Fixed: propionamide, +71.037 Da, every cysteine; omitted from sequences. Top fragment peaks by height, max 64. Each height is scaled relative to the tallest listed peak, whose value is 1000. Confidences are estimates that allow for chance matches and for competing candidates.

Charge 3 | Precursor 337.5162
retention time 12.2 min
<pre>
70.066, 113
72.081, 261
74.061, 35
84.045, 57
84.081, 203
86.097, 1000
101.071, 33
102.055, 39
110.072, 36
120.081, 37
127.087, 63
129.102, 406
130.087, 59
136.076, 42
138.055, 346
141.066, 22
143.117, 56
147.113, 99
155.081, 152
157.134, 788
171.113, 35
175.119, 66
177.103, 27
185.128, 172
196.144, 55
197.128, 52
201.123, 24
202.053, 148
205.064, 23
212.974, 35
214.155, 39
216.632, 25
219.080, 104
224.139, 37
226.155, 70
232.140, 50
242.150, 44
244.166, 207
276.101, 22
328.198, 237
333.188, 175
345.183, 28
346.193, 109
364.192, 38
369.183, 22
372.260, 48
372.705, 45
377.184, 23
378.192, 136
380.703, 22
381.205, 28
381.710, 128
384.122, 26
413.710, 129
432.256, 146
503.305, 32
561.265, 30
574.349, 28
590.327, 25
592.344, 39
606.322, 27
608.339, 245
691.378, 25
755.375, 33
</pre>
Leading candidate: ALAM(+31.99)GYKPK, probability 90%
Mods: dioxidation on M4 | Error: +0.1 ppm | Share of listed intensity explained: 52% | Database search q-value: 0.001 | Protein match: Trifunctional enzyme subunit beta, mitochondrial (HADHB, O46629) | Position in protein: 327-335 | Taxon: Bos taurus | Residues whose order the peaks leave open: A1-L2, G5-Y6
Assignments:
y1: 147.113
y1(2+): 74.061
y2: 244.166
y3: 372.260
y5: 592.344
y6: 755.375
y6(2+): 378.192
y7(2+): 413.710
b2: 185.128
y1-H2O: 129.102
y1-NH3: 130.087
y2-H2O: 226.155
a2: 157.134
M(+31.99)GY internal: 384.122
imm P: 70.066
imm K-NH3: 84.081
imm L/I: 86.097
imm Y: 136.076

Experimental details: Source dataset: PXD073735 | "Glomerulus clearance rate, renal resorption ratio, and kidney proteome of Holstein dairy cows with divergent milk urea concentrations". The sample material stems from Bos taurus. Sample details: strain: German Holstein; material: kidney cortex and medulla; medium: total mixed ration, 15% crude protein. enzyme=trypsin. What were the spectra measured on? Q Exactive HF.